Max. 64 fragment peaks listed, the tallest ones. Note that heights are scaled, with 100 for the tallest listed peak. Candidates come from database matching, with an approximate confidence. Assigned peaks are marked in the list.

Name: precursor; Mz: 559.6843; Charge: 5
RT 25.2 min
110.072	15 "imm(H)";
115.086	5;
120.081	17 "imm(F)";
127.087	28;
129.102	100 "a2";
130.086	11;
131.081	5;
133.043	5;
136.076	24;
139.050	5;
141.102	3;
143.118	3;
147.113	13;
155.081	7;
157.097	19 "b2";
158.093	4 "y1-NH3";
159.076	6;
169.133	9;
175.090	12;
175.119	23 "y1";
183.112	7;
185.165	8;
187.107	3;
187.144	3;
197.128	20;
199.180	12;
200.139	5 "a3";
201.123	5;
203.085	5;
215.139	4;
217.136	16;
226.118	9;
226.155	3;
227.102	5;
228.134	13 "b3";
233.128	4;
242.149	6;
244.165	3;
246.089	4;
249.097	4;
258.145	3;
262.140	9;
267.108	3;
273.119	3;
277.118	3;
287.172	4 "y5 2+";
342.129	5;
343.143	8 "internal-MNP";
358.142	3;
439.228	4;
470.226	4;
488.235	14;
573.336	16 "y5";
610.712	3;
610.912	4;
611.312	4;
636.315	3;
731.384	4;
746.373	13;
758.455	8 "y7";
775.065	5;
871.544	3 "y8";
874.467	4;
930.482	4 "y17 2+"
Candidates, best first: {"GVAMNPVEHPFGGGNHQH[Carbamidomethyl]IGKPSTIR": "very weak", "GVAMNPVEHPFGGGNH[Carbamidomethyl]QHIGKPSTIR": "very weak"}
Too few site-determining ions to place the modification firmly.

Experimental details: The sample under study is from Homo sapiens. Cells lysed in HEPES/Triton buffer, anti-FLAG M2 agarose immunoprecipitation, SDS elution, short SDS-PAGE run, in-gel trypsin digestion, nanoLC-MS/MS on Q Exactive. Sample conditions: strain: HEK293T; material: cells; treatment: RAD52-FLAG bait; extract: anti-FLAG immunoprecipitation. Proteins were subjected to digestion with trypsin. The fragmentation method was HCD, and the measurements were made on Q Exactive.